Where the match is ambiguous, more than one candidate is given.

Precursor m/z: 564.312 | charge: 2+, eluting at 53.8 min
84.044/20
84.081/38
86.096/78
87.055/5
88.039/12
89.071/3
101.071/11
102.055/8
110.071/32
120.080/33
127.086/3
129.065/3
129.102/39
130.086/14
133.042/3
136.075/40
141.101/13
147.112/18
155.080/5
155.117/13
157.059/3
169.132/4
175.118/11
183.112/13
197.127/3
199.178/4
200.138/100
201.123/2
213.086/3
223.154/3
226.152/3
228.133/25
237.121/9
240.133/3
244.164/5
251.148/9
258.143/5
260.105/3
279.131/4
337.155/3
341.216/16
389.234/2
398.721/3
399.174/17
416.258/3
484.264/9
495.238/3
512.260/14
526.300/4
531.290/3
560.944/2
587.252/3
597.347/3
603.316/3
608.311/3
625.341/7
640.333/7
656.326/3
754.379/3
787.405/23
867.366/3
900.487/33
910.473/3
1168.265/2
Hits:
1. NIIFNHIEK - 0.99
Calculated monoisotopic mass: 1126.6135 Da; Explained intensity: 70%; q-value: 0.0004; Protein match: VAV (MEDL_67046, A0A8S3VDH0); Taxon: Mytilus edulis; Measured neutral mass: 1126.609 Da; Order not shown by the fragments: N1-I2, I7-E8
Peak labels: 84.044 -> E-H2O immonium | 84.081 -> K-NH3 immonium | 86.096 -> L/I immonium | 87.055 -> a1 | 102.055 -> E immonium | 110.071 -> H immonium | 120.080 -> F immonium | 129.102 -> y1-H2O | 130.086 -> y1-NH3 | 147.112 -> y1 | 200.138 -> a2 | 223.154 -> int. HI-CO | 228.133 -> b2 | 251.148 -> int. HI | 258.143 -> y2-H2O | 341.216 -> b3 | 389.234 -> y3 | 399.174 -> int. FNH | 512.260 -> int. IFNH | 526.300 -> y4 | 640.333 -> y5 | 787.405 -> y6 | 900.487 -> y7

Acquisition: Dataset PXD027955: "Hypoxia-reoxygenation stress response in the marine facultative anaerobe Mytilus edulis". Material from Mytilus edulis was analysed. Sample details: material: digestive gland mitochondria; extract: phosphoprotein enrichment; treatment: normoxic control. Digestion was done with trypsin. Instrument used: Q Exactive.